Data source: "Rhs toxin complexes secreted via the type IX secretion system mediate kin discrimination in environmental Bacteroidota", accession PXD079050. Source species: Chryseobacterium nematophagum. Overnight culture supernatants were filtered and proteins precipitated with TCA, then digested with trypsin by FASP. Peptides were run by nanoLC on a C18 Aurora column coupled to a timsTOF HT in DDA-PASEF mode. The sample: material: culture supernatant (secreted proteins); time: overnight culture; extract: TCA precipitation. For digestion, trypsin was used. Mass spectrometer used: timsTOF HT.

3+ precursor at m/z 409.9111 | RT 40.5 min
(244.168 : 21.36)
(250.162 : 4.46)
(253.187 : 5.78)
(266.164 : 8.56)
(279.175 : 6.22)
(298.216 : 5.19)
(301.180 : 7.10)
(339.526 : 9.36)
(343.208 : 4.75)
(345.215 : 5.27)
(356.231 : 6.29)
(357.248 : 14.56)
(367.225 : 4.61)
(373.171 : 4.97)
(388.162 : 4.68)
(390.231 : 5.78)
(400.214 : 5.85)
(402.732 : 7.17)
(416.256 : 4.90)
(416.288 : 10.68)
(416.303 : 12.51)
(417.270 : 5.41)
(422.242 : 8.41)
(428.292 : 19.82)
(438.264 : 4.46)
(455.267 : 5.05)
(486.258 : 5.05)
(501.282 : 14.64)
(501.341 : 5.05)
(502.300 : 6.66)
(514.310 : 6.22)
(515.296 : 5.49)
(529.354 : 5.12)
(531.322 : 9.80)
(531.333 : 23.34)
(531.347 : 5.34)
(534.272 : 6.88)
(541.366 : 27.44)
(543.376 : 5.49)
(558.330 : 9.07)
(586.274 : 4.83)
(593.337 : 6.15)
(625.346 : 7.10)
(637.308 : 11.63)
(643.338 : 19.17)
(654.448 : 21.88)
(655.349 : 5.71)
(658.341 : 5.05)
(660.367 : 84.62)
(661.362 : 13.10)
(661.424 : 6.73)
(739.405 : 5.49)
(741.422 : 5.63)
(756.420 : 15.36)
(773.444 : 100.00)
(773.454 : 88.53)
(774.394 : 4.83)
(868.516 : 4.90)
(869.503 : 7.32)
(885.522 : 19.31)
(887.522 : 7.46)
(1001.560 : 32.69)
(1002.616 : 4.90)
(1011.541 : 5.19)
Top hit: IIDILEDKIR (confidence 90%)
PTMs: none | Calculated monoisotopic mass: 1226.7234 Da | Error: -9.7 ppm | Explained intensity: 37% | Backbone bonds with an ion: 5 of 9 | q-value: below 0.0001 | Measured neutral mass: 1226.711 Da
Peak annotations:
(244.168 : 21.36) [?]
(250.162 : 4.46) [?]
(253.187 : 5.78) [?]
(266.164 : 8.56) [y4++]
(279.175 : 6.22) [?]
(298.216 : 5.19) [?]
(301.180 : 7.10) [?]
(339.526 : 9.36) [?]
(343.208 : 4.75) [?]
(345.215 : 5.27) [?]
(356.231 : 6.29) [?]
(357.248 : 14.56) [?]
(367.225 : 4.61) [?]
(373.171 : 4.97) [int EDK]
(388.162 : 4.68) [?]
(390.231 : 5.78) [?]
(400.214 : 5.85) [?]
(402.732 : 7.17) [?]
(416.256 : 4.90) [?]
(416.288 : 10.68) [?]
(416.303 : 12.51) [y3+]
(417.270 : 5.41) [?]
(422.242 : 8.41) [?]
(428.292 : 19.82) [?]
(438.264 : 4.46) [?]
(455.267 : 5.05) [?]
(486.258 : 5.05) [int LEDK]
(501.282 : 14.64) [y8++]
(501.341 : 5.05) [?]
(502.300 : 6.66) [?]
(514.310 : 6.22) [?]
(515.296 : 5.49) [?]
(529.354 : 5.12) [?]
(531.322 : 9.80) [y4+]
(531.333 : 23.34) [?]
(531.347 : 5.34) [?]
(534.272 : 6.88) [?]
(541.366 : 27.44) [?]
(543.376 : 5.49) [?]
(558.330 : 9.07) [?]
(586.274 : 4.83) [?]
(593.337 : 6.15) [?]
(625.346 : 7.10) [?]
(637.308 : 11.63) [?]
(643.338 : 19.17) [y5-NH3+]
(654.448 : 21.88) [?]
(655.349 : 5.71) [?]
(658.341 : 5.05) [?]
(660.367 : 84.62) [y5+]
(661.362 : 13.10) [?]
(661.424 : 6.73) [?]
(739.405 : 5.49) [?]
(741.422 : 5.63) [?]
(756.420 : 15.36) [y6-NH3+]
(773.444 : 100.00) [?]
(773.454 : 88.53) [y6+]
(774.394 : 4.83) [?]
(868.516 : 4.90) [y7-H2O+]
(869.503 : 7.32) [y7-NH3+]
(885.522 : 19.31) [?]
(887.522 : 7.46) [?]
(1001.560 : 32.69) [y8+]
(1002.616 : 4.90) [?]
(1011.541 : 5.19) [?]